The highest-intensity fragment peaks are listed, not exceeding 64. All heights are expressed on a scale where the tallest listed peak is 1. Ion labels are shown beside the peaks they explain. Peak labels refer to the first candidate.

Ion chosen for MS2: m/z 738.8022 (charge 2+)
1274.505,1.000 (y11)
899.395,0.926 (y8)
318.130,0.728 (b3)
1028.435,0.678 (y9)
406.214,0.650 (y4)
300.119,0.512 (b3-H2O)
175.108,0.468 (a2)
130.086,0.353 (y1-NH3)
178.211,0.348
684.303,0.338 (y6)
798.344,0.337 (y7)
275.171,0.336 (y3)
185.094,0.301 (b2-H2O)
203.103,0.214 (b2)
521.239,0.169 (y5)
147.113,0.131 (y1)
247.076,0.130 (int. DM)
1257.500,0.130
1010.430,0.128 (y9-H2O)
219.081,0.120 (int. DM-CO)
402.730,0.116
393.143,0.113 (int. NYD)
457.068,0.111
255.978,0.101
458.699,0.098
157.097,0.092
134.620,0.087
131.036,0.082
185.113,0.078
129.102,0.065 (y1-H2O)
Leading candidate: TTDMETNYDMGAK - very high
Mods: none; Monoisotopic mass: 1475.5908 Da; Mass error: -0.7 ppm; Explained intensity: 86%; Observed mass: 1475.590 Da; Residues the ladder does not order: G11-A12

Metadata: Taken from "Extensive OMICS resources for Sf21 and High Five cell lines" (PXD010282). Species listed for the study: Spodoptera frugiperda and Trichoplusia ni. Sample conditions: strain: High Five; material: cells; extract: tryptic peptides, high pH reversed-phase prefractionated; method: MaxQuant Andromeda peak list, HCD FTMS. The protease used was trypsin. Fragment m/z values are singly charged equivalents where a charge could be assigned, and as recorded otherwise.